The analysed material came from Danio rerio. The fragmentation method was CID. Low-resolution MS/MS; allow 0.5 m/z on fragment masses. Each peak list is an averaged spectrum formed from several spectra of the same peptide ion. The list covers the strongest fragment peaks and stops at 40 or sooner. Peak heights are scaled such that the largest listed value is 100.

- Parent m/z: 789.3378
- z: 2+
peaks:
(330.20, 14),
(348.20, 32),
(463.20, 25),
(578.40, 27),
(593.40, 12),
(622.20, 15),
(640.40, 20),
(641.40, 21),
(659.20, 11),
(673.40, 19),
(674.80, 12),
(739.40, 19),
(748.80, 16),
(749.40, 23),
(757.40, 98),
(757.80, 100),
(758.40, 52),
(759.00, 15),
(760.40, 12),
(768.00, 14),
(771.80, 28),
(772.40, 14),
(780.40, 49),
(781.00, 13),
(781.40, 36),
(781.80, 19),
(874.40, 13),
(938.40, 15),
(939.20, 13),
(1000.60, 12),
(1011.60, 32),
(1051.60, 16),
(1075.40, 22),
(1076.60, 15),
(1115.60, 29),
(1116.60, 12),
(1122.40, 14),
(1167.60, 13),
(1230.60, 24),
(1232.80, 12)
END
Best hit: TMAAQHNM[+15.9949]VDDGSGK (probable)
Formula: C61H100N20O25S2; Monoisotopic mass: 1576.6610 Da; Intensity explained: 35%
Annotation: 348.20 -> y4 | 463.20 -> y5 | 578.40 -> y6 | 938.40 -> y9 | 1075.40 -> y10 | 673.40 -> y13++ | 640.40 -> b6 | 1000.60 -> b9 | 1115.60 -> b10 | 1230.60 -> b11 | 622.20 -> b6-H2O | 330.20 -> y4-H2O or y7-H2O++ | 780.40 -> prec-H2O++ | 1076.60 -> y10 M+1 | 1116.60 -> b10 M+1